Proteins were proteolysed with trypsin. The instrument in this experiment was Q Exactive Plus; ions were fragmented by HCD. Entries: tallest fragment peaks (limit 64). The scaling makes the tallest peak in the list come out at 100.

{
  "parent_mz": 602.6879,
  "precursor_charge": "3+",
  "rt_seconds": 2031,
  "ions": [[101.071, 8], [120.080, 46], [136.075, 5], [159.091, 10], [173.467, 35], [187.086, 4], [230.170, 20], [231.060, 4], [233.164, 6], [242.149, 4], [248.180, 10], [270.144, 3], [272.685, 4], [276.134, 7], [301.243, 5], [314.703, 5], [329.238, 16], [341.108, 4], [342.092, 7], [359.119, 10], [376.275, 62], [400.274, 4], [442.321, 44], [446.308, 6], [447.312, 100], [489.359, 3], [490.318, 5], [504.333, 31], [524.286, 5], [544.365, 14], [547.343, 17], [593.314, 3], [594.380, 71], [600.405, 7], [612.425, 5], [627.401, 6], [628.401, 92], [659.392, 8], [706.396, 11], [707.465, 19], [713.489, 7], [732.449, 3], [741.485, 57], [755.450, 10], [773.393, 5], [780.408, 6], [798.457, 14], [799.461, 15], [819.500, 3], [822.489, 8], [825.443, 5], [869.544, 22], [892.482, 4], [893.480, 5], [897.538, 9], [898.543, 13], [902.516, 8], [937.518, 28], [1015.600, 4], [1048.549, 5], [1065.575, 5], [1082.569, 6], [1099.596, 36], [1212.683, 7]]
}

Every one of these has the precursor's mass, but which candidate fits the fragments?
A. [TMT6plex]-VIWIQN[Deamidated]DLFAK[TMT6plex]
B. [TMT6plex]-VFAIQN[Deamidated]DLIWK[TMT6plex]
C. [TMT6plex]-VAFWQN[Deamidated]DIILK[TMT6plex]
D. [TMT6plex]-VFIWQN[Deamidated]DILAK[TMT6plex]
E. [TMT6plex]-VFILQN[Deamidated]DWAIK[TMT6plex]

Choose A, [TMT6plex]-VIWIQN[Deamidated]DLFAK[TMT6plex]. Series b and y, matched ions: 14 for A, 3 for B, 5 for C, 3 for D and 3 for E.

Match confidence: very strong
Explained peaks:
mz,ion
101.071,Q immonium
120.080,F immonium
159.091,W immonium
230.170,whole tag
231.060,internal N[Deamidated]D
242.149,internal IQ
301.243,a1
329.238,b1
359.119,internal QN[Deamidated]D
376.275,y1
442.321,b2
447.312,y2
524.286,y7-18^2+
594.380,y3
600.405,a3
628.401,b3
707.465,y4
713.489,a4
741.485,b4
822.489,y5
869.544,b5
937.518,y6
1048.549,y7-17
1065.575,y7
1082.569,b7-17
1099.596,b7
1212.683,b8